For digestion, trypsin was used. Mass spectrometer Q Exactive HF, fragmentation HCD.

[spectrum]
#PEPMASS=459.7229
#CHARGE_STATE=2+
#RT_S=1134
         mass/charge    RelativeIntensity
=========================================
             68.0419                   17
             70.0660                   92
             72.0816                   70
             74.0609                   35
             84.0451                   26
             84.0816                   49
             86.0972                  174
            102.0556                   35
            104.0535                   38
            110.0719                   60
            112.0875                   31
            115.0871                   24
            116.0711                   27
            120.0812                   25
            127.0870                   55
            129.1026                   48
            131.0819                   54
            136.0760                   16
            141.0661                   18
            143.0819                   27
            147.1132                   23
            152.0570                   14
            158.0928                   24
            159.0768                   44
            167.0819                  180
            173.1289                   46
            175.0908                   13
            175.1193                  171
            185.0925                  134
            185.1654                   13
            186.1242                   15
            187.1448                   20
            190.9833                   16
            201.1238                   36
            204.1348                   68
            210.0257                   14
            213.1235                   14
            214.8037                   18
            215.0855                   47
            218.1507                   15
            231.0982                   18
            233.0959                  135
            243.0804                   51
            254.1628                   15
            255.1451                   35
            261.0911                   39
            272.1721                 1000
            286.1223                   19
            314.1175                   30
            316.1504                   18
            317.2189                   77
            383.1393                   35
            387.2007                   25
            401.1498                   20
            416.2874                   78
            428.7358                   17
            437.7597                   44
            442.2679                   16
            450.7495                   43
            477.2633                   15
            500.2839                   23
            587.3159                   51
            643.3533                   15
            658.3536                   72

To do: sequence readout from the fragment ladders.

Since the precursor at m/z 459.7229 has charge 2+, its neutral mass is 917.431 Da.

The y-ion series, read from the C-terminus, with a start of 19.018 (water plus a proton):
y1 175.1193: +156.1015 = R
y2 272.1721: +97.0528 = P
y3 387.2007: +115.0286 = D
y4 500.2839: +113.0832 = L/I
y5 587.3159: +87.0320 = S
y6 658.3536: +71.0377 = A
Subtract the last y ion from the whole peptide (MH+): 260.08 = a gap (could be E + M, in either order)

What the steps support is <260.08>ASLDPR; they leave the rest open. Any L could be I.

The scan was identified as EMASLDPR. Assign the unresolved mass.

The gap of 260.08 is EM, calculated 260.083.
Peptide mass: 917.428 Da (calculated).

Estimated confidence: 99%
Peak labels: 70.0660 = imm P | 84.0451 = imm E-18 | 86.0972 = imm L/I | 102.0556 = a1 | 104.0535 = imm M | 112.0875 = imm R-17 | 131.0819 = AS-28 internal | 141.0661 = AS-18 internal | 158.0928 = y1-17 | 159.0768 = AS internal | 173.1289 = SL-28 internal | 175.1193 = y1 | 201.1238 = SL internal | 233.0959 = a2 | 243.0804 = b2-18 | 254.1628 = y2-18 | 255.1451 = y2-17 | 261.0911 = b2 | 272.1721 = y2 | 314.1175 = b3-18 | 316.1504 = SLD internal | 387.2007 = y3 | 401.1498 = b4-18 | 500.2839 = y4 | 587.3159 = y5 | 658.3536 = y6